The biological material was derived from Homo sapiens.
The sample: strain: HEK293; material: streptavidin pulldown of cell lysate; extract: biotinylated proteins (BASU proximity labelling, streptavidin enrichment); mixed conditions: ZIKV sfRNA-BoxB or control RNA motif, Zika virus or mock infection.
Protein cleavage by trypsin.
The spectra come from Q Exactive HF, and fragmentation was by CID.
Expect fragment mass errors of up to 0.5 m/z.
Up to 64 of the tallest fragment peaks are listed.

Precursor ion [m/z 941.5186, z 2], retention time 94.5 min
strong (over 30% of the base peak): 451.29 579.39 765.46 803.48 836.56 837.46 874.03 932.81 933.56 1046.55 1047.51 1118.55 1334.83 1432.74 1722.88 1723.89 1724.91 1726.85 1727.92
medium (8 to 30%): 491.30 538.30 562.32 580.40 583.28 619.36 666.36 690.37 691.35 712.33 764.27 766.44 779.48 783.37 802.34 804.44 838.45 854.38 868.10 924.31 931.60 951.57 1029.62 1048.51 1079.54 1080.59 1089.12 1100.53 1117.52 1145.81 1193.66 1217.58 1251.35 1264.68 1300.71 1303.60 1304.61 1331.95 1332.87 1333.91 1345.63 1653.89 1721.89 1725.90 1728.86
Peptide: [TMTpro]-GEQALQDAWQK[TMTpro], probability 99%
Molecular formula: C71[13C]14H134N18[15N]4O25
Matched intensity: 33%
Bonds covered: 9 of 10
Protein's organism: Homo sapiens
Assigned peaks: y1 (451.29); b2 (491.30); y2-NH3 (562.32); y2 (579.39); y2 13C (580.40); b3 (619.36); b4 (690.37); b4 13C (691.35); y3 (765.46); b5 (803.48); y4 (836.56); b6 (931.60); prec-H2O²⁺ (932.81); y5 (951.57); b7-NH3 (1029.62); b7 (1046.55); y6 (1079.54); b8-NH3 (1100.53); b8 (1117.52); b9 (1303.60)